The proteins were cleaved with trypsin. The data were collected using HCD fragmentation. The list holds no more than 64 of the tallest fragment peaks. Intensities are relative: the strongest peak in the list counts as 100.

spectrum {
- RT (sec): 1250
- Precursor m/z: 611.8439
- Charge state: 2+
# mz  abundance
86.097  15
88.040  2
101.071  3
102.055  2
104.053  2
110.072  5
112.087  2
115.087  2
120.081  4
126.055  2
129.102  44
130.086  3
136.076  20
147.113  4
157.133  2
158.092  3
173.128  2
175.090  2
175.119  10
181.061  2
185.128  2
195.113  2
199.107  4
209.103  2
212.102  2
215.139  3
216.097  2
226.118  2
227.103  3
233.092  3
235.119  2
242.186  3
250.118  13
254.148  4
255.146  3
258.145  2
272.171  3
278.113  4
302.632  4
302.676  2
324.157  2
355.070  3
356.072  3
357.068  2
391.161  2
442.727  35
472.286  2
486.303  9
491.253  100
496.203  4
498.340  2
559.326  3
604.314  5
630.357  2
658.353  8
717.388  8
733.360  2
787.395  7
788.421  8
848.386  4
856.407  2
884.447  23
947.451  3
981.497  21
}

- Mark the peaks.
  * 175.119 = y1 +R
* 272.171 = y2 +P
* 486.303 = y4 +TL
* 658.353 = y6 +GD
* 787.395 = y7 +E
* 884.447 = y8 +P
* 442.727 = y8++
* 981.497 = y9 +P
* 491.253 = y9++
* 242.186 = b2 +LK
* 158.092 = y1-NH3
* 255.146 = y2-NH3
* 302.676 = b6-H2O++
* 195.113 = int PP
* 199.107 = int PE-CO
* 215.139 = int TL
* 227.103 = int PE
* 324.157 = int PPE
* 496.203 = int PPEGD
* 86.097 = immonium L/I
* 88.040 = immonium D
* 102.055 = immonium E
* 112.087 = immonium R-NH3

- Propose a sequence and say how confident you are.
  LKPPEGDTLPR - very high, 99%
Further peaks fit a co-eluting peptide: NYVDEPTMQK/2 at m/z 612.78, with y1 147.113, b2 278.113, y5 604.314, y6 733.360, y7 848.386, y8 947.451